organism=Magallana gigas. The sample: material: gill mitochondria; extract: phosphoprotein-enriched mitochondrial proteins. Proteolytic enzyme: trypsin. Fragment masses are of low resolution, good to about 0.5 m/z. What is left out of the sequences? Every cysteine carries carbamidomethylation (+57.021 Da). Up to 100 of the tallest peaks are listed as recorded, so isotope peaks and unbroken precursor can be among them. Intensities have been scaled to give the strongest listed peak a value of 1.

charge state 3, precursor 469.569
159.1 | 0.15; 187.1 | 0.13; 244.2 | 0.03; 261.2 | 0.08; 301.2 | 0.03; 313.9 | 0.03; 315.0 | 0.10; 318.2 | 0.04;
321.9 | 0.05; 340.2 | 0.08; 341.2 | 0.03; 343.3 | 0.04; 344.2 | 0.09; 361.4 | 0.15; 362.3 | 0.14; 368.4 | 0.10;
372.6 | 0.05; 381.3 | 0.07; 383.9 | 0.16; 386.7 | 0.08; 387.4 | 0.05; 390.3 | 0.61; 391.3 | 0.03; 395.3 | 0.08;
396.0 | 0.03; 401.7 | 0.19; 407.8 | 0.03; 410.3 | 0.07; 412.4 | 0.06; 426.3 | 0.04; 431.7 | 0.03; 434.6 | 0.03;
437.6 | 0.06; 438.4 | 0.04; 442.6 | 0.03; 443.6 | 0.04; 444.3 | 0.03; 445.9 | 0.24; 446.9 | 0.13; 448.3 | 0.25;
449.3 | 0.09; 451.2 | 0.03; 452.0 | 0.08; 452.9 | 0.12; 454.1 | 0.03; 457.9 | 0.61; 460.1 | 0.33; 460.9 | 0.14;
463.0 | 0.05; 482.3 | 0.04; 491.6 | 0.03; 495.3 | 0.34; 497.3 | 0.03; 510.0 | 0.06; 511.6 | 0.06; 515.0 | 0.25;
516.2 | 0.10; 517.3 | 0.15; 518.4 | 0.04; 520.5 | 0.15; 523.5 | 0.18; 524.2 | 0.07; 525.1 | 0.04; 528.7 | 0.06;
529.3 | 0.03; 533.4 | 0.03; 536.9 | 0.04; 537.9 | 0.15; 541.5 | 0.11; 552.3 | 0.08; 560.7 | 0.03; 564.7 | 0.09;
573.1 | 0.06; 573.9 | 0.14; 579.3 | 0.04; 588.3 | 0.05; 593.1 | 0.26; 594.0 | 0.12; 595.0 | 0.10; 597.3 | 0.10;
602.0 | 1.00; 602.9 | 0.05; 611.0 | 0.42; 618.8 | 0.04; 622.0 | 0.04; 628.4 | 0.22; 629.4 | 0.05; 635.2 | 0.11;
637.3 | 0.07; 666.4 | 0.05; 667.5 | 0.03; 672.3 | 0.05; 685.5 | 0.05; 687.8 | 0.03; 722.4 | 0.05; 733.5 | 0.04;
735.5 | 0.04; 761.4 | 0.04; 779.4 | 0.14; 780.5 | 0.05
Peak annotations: [(261.2, "y2+ +NK"), (635.2, "y5+ +CLT"), (722.4, "y6+ +S"), (779.4, "y7+ +G"), (390.3, "y7++"), (482.3, "y9++ +AL"), (611.0, "y11++ +QE"), (187.1, "b2+ +SV"), (444.3, "b4+ +QE"), (628.4, "b6+ +AL"), (523.5, "b10++"), (573.9, "b11++ +T"), (344.2, "y3-H2O+"), (602.0, "y11-H2O++"), (497.3, "b5-H2O+"), (457.9, "b9-H2O++"), (159.1, "a2+"), (629.4, "b6+ 13C"), (780.5, "y7+ 13C")]
Match: SVQEALGSCLTNK
How sure: 99%
Calculated monoisotopic mass: 1405.6871 Da; Measured neutral mass: 1405.685 Da; Residues whose order the peaks leave open: S1-V2, Q3-E4, A5-L6, C9-L10, N12-K13